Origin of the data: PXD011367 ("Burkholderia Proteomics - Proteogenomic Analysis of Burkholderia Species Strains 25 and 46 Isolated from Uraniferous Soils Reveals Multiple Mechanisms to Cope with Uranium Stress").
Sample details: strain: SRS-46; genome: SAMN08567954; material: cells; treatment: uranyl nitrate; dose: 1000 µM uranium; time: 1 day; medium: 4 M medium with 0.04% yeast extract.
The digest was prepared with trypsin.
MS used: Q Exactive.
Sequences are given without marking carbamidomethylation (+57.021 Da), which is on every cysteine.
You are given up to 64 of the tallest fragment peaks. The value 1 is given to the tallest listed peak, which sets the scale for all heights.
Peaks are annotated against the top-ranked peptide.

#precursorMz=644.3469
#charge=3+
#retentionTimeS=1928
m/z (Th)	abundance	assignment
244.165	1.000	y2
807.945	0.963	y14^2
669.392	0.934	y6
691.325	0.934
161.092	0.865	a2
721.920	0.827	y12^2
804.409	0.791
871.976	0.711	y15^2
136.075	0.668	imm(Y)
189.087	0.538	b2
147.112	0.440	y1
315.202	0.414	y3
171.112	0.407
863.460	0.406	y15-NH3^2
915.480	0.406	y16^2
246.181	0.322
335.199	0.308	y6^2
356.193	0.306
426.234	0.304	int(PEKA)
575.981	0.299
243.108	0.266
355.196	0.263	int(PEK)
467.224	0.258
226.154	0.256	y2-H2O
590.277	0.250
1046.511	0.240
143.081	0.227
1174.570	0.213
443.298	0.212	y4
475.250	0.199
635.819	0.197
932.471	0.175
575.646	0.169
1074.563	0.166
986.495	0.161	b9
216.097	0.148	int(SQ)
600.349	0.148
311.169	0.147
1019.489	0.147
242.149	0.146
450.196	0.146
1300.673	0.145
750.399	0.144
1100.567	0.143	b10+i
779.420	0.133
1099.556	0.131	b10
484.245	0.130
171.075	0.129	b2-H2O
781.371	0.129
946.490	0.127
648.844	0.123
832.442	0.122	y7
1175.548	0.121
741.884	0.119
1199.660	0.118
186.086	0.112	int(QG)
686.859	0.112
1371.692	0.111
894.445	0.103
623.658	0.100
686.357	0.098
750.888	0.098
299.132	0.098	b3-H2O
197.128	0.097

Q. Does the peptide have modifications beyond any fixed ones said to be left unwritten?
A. Modifications to report: none.

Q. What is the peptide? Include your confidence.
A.
1) TSQGDIRVELYPEKAPK (confidence 99%)

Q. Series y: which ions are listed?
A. y1, y2, y3, y4, y6, y7, y12, y14, y15 and y16.

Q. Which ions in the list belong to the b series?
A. b2, b9 and b10.

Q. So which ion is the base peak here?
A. Identity of m/z 244.165: y2 - the last 2 residues (PK), charge 1+.

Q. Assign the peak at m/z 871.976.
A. At m/z 871.976: y15^2, corresponding to the last 15 residues (QGDIRVELYPEKAPK), charge 2+.